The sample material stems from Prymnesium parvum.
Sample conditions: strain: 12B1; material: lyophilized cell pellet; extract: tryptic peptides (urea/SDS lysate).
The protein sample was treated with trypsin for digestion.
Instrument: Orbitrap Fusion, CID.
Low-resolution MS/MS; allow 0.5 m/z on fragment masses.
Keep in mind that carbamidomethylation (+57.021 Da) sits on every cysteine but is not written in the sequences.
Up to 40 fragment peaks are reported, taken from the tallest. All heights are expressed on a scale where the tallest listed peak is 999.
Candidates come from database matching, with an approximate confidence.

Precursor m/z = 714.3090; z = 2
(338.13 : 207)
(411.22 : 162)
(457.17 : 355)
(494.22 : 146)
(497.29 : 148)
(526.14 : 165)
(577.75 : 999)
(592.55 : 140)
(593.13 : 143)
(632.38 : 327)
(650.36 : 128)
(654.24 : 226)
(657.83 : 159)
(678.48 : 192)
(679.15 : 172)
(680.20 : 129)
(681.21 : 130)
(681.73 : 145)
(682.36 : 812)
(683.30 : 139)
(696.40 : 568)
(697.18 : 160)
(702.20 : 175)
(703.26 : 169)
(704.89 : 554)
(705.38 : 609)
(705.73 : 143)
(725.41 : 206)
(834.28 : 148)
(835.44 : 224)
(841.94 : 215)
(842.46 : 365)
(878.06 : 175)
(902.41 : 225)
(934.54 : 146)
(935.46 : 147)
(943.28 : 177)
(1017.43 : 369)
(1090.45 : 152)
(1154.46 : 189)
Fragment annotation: [(338.13, "y2"), (632.38, "y4"), (703.26, "y5"), (902.41, "y7"), (1017.43, "y8"), (1154.46, "y9"), (577.75, "y9^2+"), (657.83, "y10^2+"), (411.22, "b3"), (526.14, "b4"), (654.24, "b5"), (725.41, "b6"), (943.28, "b8"), (1090.45, "b9"), (705.38, "precursor-H2O^2+")]
Top hit: LCHDQAAFM[Oxidation]YR
Match probability: 99%
Mods: oxidation on M9
Molecular formula: C61H90N18O18S2
Monoisotopic mass: 1426.6122 Da
Precursor error: -6.1 ppm
Share of listed intensity explained: 43%
Cleavages seen: 9 of 10
Order not fixed by the main ion series: Y10-R11